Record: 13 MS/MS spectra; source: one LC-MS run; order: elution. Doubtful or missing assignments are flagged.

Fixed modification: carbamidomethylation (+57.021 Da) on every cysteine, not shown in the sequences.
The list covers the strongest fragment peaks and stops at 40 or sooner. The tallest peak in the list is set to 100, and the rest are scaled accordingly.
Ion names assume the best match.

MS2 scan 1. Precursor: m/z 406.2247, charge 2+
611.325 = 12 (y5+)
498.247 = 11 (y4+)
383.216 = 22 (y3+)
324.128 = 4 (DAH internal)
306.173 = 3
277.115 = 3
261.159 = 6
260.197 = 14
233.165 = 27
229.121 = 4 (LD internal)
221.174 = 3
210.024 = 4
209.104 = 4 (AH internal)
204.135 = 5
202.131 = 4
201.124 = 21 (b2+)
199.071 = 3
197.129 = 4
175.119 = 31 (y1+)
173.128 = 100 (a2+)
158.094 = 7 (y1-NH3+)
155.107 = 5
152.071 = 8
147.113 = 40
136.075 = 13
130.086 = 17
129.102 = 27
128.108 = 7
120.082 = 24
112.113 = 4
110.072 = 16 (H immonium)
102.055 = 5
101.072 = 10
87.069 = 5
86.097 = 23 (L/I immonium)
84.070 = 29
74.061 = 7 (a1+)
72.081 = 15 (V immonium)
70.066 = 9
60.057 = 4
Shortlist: {"TVLDAHR": "possible, 60%"}

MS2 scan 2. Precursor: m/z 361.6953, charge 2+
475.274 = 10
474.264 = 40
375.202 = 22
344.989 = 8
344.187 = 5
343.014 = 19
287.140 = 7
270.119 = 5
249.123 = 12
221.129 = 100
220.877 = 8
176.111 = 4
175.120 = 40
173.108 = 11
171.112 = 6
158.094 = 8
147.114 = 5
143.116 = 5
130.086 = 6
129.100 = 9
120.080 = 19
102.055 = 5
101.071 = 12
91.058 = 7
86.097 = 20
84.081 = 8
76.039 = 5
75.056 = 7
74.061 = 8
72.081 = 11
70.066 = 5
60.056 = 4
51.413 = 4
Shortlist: no peptide assigned

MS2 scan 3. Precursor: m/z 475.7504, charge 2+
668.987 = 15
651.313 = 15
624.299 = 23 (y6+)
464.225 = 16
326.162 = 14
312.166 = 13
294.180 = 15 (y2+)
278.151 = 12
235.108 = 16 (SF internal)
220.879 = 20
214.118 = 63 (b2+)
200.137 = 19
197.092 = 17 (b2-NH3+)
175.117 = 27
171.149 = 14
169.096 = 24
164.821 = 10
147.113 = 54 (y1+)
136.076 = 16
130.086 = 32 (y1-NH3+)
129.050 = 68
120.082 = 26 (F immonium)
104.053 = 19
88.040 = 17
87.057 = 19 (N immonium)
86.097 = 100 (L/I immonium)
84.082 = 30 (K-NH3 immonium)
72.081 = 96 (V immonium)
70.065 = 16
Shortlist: {"VNIGGESFK": "likely, 75%"}

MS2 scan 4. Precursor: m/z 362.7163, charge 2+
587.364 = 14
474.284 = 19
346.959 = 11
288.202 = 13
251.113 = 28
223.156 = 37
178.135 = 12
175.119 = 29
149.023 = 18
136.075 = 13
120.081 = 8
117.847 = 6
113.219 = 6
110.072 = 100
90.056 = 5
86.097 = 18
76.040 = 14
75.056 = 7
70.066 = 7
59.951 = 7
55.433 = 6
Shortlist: not identified

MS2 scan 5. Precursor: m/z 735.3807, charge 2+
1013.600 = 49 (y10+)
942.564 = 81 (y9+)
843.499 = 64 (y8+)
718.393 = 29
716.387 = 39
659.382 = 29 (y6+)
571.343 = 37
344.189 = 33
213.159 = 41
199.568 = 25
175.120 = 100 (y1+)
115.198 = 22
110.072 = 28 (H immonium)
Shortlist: {"M(ox)GDHAVAIAQATIR": "probable, 90%"}
Bonds covered: 5 of 13
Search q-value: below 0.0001
Protein's organism: Streptococcus pneumoniae

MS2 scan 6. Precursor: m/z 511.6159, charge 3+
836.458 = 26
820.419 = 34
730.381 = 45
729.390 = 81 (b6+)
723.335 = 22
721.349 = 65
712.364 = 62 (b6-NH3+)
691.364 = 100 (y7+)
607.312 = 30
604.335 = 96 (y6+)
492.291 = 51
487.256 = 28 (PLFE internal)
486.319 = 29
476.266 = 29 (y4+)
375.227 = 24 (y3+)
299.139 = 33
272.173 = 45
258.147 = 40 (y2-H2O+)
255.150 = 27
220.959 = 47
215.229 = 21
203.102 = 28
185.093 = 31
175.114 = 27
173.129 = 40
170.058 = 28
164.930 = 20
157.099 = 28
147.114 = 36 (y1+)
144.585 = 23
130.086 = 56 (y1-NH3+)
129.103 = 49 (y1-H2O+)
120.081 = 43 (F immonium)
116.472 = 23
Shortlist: {"KPLFENLSGATVEK": "probable, 90%"}
Bonds covered: 6 of 13
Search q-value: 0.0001
Protein's organism: Streptococcus pneumoniae

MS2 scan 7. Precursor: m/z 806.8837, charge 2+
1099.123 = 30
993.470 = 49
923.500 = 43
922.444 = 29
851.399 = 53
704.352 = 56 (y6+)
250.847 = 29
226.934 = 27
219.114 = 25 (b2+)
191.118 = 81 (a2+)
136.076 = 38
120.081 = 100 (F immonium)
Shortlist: {"AFGESQAAFSELNNK": "possible, 60%"}

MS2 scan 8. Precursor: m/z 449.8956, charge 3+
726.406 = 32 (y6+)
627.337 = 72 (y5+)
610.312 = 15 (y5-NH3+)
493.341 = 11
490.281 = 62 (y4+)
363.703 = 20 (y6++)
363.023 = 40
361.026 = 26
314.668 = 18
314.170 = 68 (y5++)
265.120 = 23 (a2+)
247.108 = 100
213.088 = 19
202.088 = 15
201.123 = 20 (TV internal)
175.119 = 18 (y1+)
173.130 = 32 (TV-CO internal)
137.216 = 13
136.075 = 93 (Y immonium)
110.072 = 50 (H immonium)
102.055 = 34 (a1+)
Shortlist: {"EYETVVHAMLR": "probable, 90%"}
Bonds covered: 4 of 10
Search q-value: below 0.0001
Protein's organism: Streptococcus pneumoniae

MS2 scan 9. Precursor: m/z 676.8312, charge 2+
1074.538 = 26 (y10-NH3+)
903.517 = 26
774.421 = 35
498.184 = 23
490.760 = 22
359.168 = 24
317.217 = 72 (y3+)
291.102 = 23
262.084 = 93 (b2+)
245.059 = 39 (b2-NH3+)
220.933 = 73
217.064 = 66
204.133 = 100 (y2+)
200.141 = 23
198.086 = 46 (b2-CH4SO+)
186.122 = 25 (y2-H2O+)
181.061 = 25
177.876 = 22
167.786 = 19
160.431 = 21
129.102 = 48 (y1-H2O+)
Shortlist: {"M(ox)NTSEVMNIIGK": "probable, 90%"}
Bonds covered: 3 of 11
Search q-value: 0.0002
Protein's organism: Streptococcus pneumoniae

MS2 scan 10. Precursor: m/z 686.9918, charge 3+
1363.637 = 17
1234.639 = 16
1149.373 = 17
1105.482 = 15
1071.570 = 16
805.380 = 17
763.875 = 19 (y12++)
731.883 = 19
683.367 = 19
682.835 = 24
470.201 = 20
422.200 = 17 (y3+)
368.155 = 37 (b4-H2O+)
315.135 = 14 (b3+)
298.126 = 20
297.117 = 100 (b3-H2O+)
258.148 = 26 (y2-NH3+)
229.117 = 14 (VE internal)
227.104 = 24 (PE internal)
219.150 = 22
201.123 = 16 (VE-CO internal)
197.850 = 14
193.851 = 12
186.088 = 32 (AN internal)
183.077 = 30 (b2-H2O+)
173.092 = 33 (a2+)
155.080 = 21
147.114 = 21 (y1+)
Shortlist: {"EANAFVEYMTRPEVM(ox)QK": "possible, 50%", "EANAFVEYM(ox)TRPEVMQK": "unlikely, 35%"}
The peaks do not settle the modification site.
Protein's organism: Streptococcus pneumoniae

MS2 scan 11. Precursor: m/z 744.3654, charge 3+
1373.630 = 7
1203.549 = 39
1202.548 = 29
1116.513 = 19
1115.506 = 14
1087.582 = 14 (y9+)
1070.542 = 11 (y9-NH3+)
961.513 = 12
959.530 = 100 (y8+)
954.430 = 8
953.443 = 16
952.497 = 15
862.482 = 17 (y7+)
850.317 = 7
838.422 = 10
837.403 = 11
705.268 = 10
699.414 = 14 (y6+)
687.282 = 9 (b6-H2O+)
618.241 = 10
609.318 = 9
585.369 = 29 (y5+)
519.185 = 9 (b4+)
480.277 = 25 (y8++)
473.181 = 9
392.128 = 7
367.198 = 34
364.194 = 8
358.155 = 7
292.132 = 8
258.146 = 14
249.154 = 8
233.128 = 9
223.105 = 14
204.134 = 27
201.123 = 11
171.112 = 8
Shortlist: {"M(ox)NEQVSYLYQPYNPSILR": "probable, 90%"}
Bonds covered: 6 of 17
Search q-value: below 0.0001
Protein's organism: Streptococcus pneumoniae

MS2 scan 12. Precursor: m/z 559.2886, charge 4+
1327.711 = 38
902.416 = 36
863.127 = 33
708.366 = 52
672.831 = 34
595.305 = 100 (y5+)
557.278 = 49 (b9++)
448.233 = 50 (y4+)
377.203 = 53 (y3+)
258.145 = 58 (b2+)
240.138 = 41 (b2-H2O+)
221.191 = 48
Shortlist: {"KEEVDLRNEVDQAIFATEK": "probable, 90%"}
Bonds covered: 5 of 18
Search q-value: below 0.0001
Protein's organism: Streptococcus pneumoniae

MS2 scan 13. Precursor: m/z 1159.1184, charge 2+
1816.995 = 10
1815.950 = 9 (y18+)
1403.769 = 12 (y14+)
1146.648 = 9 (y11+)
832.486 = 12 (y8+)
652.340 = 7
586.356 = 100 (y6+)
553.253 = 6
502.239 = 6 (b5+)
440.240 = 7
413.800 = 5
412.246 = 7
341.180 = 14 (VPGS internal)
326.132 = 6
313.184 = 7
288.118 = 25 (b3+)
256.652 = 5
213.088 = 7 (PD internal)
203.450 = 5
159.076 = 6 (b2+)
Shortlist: {"TGELTPDSLGTVTNVFVPGSVVK": "probable, 90%"}
Bonds covered: 7 of 22
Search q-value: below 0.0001
Protein's organism: Streptococcus pneumoniae

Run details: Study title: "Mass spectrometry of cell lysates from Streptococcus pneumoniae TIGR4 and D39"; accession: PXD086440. The study covers Streptococcus pneumoniae TIGR4 and Streptococcus pneumoniae D39. Cell lysates of Streptococcus pneumoniae strains TIGR4, a TIGR4 prp deletion mutant and D39 were fractionated by size-exclusion chromatography to identify an unknown protease. Protein bands from SDS-PAGE of the collected fractions were excised and identified by LC-MS/MS. Experimental condition: strain: TIGR4; genotype: wild type; material: cell lysate; extract: size-exclusion fractions 4-5, >10 kDa, SDS-PAGE band. Proteins were subjected to digestion with trypsin. The mass spectrometer was Q Exactive HF.